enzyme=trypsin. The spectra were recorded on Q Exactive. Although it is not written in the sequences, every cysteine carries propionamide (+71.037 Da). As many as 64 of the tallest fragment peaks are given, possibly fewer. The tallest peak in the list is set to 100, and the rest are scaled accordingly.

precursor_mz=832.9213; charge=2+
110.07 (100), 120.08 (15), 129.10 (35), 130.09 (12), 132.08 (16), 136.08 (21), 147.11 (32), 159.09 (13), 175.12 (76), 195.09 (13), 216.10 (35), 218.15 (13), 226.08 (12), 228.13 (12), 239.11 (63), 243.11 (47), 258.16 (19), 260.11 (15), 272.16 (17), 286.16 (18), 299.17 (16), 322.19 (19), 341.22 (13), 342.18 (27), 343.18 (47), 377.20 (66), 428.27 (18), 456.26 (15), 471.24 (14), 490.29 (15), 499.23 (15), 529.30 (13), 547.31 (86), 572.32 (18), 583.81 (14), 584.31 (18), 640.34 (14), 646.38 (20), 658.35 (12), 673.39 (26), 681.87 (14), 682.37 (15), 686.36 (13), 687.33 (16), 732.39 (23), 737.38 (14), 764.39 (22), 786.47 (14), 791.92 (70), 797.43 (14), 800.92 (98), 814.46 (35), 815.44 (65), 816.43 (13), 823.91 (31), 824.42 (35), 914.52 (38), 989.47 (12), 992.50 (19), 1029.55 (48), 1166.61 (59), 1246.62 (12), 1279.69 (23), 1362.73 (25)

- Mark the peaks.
  110.07 is imm. H | 120.08 is imm. F | 175.12 is y1+ | 239.11 is b2+ | 322.19 is y2+ | 471.24 is a4+ | 499.23 is b4+ | 583.81 is y9++ | 584.31 is y9++ isotope | 732.39 is y12-CH4SO++ | 764.39 is y12++ | 786.47 is y6+ | 800.92 is precursor-CH4SO++ | 823.91 is precursor-H2O++ | 824.42 is precursor-H2O++ isotope | 914.52 is y7+ | 1029.55 is y8+ | 1166.61 is y9+ | 1279.69 is y10+ | 1362.73 is y11-CH4SO+

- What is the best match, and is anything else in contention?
  HTM(ox)IHDQITHLFR
P(correct): 0.99

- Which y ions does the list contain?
  y1, y2, y6, y7, y8, y9, y10 and y12.

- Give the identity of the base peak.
  mz=110.07; ion=imm. H; description=the immonium ion of histidine